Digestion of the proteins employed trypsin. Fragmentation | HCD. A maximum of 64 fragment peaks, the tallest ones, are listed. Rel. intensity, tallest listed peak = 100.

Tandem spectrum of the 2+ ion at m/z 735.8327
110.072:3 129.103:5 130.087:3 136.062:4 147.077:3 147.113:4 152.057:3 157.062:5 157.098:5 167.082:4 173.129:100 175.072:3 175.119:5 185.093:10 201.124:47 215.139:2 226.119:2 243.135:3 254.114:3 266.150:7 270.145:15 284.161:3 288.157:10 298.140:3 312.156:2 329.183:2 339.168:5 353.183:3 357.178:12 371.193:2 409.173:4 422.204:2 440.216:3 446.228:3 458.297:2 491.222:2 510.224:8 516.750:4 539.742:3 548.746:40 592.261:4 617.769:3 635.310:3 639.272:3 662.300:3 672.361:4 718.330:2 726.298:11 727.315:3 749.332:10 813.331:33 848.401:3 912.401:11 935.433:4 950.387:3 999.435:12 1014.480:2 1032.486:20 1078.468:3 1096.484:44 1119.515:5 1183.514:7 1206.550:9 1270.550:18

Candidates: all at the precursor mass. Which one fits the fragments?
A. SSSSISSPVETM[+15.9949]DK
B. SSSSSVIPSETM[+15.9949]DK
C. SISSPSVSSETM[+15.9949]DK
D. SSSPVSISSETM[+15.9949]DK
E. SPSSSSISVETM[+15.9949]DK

Option C: SISSPSVSSETM[+15.9949]DK. Totals of matched b and y ions: 5 for A, 6 for B, 15 for C, 7 for D and 5 for E.

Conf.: 99%
Marked peaks: 147.113 is y1 | 409.173 is y3 | 510.224 is y4 | 639.272 is y5 | 726.298 is y6 | 813.331 is y7 | 912.401 is y8 | 999.435 is y9 | 1096.484 is y10 | 548.746 is y10 2+ | 1183.514 is y11 | 592.261 is y11 2+ | 1270.550 is y12 | 201.124 is b2 | 288.157 is b3 | 129.103 is y1-H2O | 130.087 is y1-NH3 | 446.228 is y4-CH4SO | 662.300 is y6-CH4SO | 749.332 is y7-CH4SO | 848.401 is y8-CH4SO | 935.433 is y9-CH4SO | 1032.486 is y10-CH4SO | 1078.468 is y10-H2O | 516.750 is y10-CH4SO 2+ | 539.742 is y10-H2O 2+ | 1119.515 is y11-CH4SO | 1206.550 is y12-CH4SO | 270.145 is b3-H2O | 357.178 is b4-H2O | 173.129 is a2 | 147.077 is internal SS-CO | 157.062 is internal SS-H2O | 157.098 is internal SP-CO | 167.082 is internal SP-H2O | 175.072 is internal SS | 185.093 is internal SP | 266.150 is internal PSV-H2O | 284.161 is internal PSV | 371.193 is internal SPSV